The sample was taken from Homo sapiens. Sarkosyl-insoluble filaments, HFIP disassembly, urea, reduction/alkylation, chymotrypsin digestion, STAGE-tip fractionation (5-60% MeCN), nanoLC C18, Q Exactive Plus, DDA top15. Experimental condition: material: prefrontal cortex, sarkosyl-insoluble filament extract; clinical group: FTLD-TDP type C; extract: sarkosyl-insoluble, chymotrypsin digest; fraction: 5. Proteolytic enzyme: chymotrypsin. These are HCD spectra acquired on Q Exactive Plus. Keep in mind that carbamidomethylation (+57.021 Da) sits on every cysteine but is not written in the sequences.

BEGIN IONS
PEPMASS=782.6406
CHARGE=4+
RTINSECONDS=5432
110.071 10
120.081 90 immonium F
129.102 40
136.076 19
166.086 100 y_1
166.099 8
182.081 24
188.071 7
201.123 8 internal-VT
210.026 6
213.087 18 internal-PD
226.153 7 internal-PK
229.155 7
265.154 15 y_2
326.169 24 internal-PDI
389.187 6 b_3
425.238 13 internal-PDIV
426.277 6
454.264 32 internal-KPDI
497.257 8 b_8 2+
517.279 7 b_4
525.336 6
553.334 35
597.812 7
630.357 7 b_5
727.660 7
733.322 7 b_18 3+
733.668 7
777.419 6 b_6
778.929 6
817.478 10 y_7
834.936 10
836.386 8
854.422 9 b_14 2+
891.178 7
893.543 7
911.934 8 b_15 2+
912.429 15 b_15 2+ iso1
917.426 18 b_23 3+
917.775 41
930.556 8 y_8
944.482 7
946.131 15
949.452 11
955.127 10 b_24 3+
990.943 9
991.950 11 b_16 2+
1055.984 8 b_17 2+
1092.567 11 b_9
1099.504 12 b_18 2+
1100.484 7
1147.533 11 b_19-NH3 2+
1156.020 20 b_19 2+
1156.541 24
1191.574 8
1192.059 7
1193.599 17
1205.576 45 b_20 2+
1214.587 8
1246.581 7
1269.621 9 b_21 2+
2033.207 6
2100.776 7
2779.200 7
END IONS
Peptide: MKEKIFSEVTPKCEDCQSLVKPDIVF (0.98)
PTMs: only the fixed ones | Theoretical neutral mass: 3126.5440 Da | Explained intensity: 58% | Cleavages seen: 17 of 25 | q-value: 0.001 | Source protein: NAD-dependent protein deacetylase sirtuin-2 (SIRT2, Q8IXJ6) | Species: Homo sapiens | Residues the ladder does not order: M1-E3, S7-E8, T10-E14, P22-D23